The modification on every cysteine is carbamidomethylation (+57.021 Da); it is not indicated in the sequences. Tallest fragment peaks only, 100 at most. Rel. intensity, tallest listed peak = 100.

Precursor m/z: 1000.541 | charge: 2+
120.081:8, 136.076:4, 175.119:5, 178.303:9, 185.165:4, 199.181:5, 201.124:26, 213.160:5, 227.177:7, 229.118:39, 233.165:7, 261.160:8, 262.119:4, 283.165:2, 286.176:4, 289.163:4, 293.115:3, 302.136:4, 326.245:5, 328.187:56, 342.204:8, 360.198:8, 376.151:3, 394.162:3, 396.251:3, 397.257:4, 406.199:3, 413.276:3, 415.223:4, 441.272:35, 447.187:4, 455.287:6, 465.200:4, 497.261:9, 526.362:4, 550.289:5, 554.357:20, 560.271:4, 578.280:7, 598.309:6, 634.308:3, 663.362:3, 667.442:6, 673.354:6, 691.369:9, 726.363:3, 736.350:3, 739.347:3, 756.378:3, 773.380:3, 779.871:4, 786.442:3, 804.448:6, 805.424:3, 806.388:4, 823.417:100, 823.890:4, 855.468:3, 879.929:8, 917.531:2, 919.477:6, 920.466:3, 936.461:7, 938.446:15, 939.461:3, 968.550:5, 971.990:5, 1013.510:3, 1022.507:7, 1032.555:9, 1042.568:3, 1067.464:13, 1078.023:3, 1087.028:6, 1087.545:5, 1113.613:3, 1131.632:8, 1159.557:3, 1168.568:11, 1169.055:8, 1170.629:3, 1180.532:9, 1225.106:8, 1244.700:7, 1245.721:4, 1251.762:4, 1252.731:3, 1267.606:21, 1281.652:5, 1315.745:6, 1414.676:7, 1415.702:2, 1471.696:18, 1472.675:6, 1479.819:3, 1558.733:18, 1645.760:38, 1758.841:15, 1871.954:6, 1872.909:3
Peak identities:
y3 397.257
y7 919.477
y8 1032.555
y9 1131.632
y10 1244.700
y11 1315.745
b2 261.160
b6 756.378
y9-H2O 1113.613
b6-NH3 739.347
a2 233.165
F immonium 120.081
Y immonium 136.076
Candidates: {"LFFNYALVIFEM[+15.9949]VHLK": "90%"}
Monoisotopic mass: 1999.0641 Da | Share of listed intensity explained: 9% | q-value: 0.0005 | Protein match: Insulin receptor (INSR, P06213) | Position in protein: 114-129 | Observed mass: 1999.067 Da | Order not shown by the fragments: L1-F2, F3-Y5, F10-V13, H14-K16
Apparently also in the isolation window: DLVILLYETALLSSGFSLEDPQTHANR/3 at m/z 1001.52, with y1 175.119, b2 229.118, y2 289.163, b3 328.187, y3 360.198, b4 441.272, y4 497.261, b5 554.357, y5 598.309, b6 667.442, y6 726.363, y7 823.417, y8 938.446, y11 1267.606, y12 1414.676, y13 1471.696, y14 1558.733, y15 1645.760, y16 1758.841

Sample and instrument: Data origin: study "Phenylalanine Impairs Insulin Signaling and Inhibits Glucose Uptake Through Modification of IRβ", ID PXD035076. The origin of the sample is Homo sapiens. The sample: strain: HepG2; material: cells; genotype: ectopic expression of FLAG-tagged insulin receptor; extract: anti-FLAG immunoprecipitation of insulin receptor, on-bead trypsin digest. Digested with trypsin. Fragmentation: HCD; instrument: Orbitrap Fusion Lumos.